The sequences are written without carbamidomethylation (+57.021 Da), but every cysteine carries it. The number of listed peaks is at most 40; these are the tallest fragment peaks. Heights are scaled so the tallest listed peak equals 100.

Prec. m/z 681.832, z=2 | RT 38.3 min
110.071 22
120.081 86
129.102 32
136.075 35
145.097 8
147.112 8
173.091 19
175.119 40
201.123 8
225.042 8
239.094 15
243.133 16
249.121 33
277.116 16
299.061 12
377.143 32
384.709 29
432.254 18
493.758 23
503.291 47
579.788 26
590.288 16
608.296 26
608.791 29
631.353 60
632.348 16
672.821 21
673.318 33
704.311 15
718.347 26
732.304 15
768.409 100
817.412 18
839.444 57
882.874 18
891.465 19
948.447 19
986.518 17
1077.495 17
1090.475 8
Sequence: FGGN(deam)FAHQASVAR
Posterior probability: 0.99
Alternative assignments: none
Backbone bonds with an ion: 9 of 12; Protein: Tripeptidyl-peptidase 1 (TPP1, O14773); Location: 247-259; Neutral mass: 1361.649 Da
Annotated peaks: 110.071 immonium H, 120.081 immonium F, 175.119 y1, 377.143 b4, 384.709 y7^2, 432.254 y4, 493.758 y9^2, 503.291 y5, 579.788 y11^2, 608.296 y12^2, 631.353 y6, 672.821 parent-18^2, 673.318 parent-17^2, 704.311 a7, 732.304 b7, 768.409 y7, 839.444 y8, 986.518 y9

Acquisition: The sample comes from Homo sapiens. The spectra were recorded with HCD fragmentation.